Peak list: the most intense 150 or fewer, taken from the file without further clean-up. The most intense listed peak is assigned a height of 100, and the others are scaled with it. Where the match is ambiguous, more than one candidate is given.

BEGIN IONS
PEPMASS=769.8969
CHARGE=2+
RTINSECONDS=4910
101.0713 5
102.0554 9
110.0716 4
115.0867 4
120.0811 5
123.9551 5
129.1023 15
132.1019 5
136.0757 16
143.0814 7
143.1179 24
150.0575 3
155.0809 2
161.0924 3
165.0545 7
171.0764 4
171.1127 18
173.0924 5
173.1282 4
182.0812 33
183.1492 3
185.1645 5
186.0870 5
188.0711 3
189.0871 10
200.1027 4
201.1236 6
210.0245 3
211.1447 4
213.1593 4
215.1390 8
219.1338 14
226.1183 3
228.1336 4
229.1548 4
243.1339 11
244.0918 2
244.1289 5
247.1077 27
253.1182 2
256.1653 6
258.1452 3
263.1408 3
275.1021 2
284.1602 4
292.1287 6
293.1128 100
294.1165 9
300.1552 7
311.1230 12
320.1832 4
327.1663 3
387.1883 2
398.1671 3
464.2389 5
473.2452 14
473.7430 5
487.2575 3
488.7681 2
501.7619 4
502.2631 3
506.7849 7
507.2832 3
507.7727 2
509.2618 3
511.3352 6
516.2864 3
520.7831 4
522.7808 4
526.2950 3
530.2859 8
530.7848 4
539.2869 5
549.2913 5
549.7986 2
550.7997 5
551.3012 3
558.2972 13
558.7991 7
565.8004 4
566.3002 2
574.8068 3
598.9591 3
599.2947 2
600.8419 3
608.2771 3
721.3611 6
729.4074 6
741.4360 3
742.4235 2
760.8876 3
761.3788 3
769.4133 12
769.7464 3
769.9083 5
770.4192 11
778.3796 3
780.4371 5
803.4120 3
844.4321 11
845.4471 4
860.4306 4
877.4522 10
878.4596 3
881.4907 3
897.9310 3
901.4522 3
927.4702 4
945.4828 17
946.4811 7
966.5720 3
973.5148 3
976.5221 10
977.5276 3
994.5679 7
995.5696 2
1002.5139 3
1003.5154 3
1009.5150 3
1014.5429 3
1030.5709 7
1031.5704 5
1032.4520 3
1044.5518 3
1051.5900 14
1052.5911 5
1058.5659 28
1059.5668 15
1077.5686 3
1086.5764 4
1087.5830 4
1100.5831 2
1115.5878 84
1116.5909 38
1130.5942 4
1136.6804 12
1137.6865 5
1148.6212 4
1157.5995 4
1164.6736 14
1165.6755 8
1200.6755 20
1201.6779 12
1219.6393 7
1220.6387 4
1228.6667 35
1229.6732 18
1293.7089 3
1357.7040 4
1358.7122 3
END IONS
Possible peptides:
1. AAIVRAM(ox)DTLGIEY (prob. 99%)
Modified residues: oxidation on M7
Elemental formula: C67H111N17O22S
Calculated mass: 1537.7810 Da
Precursor mass error: -1.2 ppm
Explained intensity: 62%
Source protein: Guanine nucleotide-binding protein G(o) subunit alpha (GNAO1, P09471)
Observed mass: 1537.779 Da
Order taken from the database: V4-R5, A6-M7
Fragment matches:
182.0812 → y1
311.1230 → y2
143.0814 → b2
256.1653 → b3
511.3352 → b5
729.4074 → b7
844.4321 → b8
945.4828 → b9
473.2452 → b9^2+
1058.5659 → b10
1115.5878 → b11
558.2972 → b11^2+
1228.6667 → b12
1357.7040 → b13
293.1128 → y2-H2O
1219.6393 → y11-CH4SO
780.4371 → b8-CH4SO
927.4702 → b9-H2O
464.2389 → b9-H2O^2+
994.5679 → b10-CH4SO
520.7831 → b10-H2O^2+
1051.5900 → b11-CH4SO
549.2913 → b11-H2O^2+
1164.6736 → b12-CH4SO
1293.7089 → b13-CH4SO
115.0867 → a2
1030.5709 → a10
1200.6755 → a12
760.8876 → prec-H2O^2+
761.3788 → prec-NH3^2+
143.1179 → internal LG-CO
171.1127 → internal LG
185.1645 → internal IV-CO
213.1593 → internal IV
215.1390 → internal TL
243.1339 → internal IE
300.1552 → internal GIE
387.1883 → internal DTLG
102.0554 → Imm-E
136.0757 → Imm-Y
294.1165 → y2-H2O M+1
473.7430 → b9^2+ M+1
558.7991 → b11^2+ M+1
946.4811 → b9 M+1
995.5696 → b10-CH4SO M+1
1031.5704 → a10 M+1
1052.5911 → b11-CH4SO M+1
1059.5668 → b10 M+1
1116.5909 → b11 M+1
1165.6755 → b12-CH4SO M+1
1201.6779 → a12 M+1
1220.6387 → y11-CH4SO M+1
1229.6732 → b12 M+1
1358.7122 → b13 M+1

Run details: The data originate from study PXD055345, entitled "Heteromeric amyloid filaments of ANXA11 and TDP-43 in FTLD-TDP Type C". The specimen is from Homo sapiens. Recorded for this sample: material: prefrontal cortex, sarkosyl-insoluble filament extract; clinical group: FTLD-TDP type C; extract: sarkosyl-insoluble, chymotrypsin digest; fraction: 3. Proteins were cut into peptides with chymotrypsin. Fragmentation: HCD; instrument: Q Exactive Plus.